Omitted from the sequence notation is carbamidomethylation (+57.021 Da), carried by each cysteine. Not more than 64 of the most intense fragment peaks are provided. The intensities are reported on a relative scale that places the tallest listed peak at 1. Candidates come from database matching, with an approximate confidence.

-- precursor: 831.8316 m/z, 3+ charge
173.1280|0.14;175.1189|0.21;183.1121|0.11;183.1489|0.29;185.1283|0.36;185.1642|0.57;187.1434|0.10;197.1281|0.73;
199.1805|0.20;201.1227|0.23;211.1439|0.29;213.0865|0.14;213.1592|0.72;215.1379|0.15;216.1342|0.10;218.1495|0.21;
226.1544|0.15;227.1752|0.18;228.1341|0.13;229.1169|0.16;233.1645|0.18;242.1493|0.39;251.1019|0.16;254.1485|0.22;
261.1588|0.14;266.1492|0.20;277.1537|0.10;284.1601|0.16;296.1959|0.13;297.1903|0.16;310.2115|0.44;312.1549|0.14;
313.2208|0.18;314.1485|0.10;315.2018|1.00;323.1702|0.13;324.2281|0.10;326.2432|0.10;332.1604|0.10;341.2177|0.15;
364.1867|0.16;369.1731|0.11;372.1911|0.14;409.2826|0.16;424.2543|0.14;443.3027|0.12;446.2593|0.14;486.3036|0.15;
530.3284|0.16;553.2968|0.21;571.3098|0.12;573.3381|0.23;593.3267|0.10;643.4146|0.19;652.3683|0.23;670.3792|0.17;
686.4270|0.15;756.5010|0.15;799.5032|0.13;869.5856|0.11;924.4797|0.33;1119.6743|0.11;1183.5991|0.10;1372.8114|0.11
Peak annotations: -
What it could be: unassigned

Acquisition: Proteins were cut into peptides with trypsin. Precursors were fragmented using HCD.